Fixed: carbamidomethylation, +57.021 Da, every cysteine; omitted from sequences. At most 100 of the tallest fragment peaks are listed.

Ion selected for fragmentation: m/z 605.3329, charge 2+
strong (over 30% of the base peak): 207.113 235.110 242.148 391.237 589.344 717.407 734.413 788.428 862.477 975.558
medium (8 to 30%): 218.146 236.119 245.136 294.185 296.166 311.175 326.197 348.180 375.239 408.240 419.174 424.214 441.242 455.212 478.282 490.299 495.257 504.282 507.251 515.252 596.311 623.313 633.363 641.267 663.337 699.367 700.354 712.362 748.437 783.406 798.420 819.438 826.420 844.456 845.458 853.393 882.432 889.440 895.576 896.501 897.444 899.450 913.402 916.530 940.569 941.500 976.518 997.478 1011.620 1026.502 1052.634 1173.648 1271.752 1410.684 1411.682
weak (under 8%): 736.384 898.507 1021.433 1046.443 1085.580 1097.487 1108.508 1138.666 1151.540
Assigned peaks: a(2) at 207.113, b(2) at 235.110, y(2) at 294.185, y(3) at 391.237, y(5) at 633.363, y(6) at 734.413, b(7) at 819.438, y(7)-H2O at 844.456, y(7)-NH3 at 845.458, y(7) at 862.477, b(8)-NH3 at 899.450, y(8) at 975.558
Candidates:
1. AYIQTELPFK [99%]
Chemical formula: C58H88N12O16
Calculated monoisotopic mass: 1208.6441 Da
Precursor error: +5.9 ppm
Intensity explained: 36%
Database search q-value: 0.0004

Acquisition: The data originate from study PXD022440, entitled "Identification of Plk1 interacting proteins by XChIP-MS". The biological material was derived from Xenopus laevis. The sample: material: chromatin immunoprecipitate from sperm nuclei replicated in egg extract; extract: formaldehyde cross-linked chromatin immunoprecipitation, in-gel tryptic digest. Peptides were produced with trypsin as the protease. Note that the instrument was TripleTOF 4600.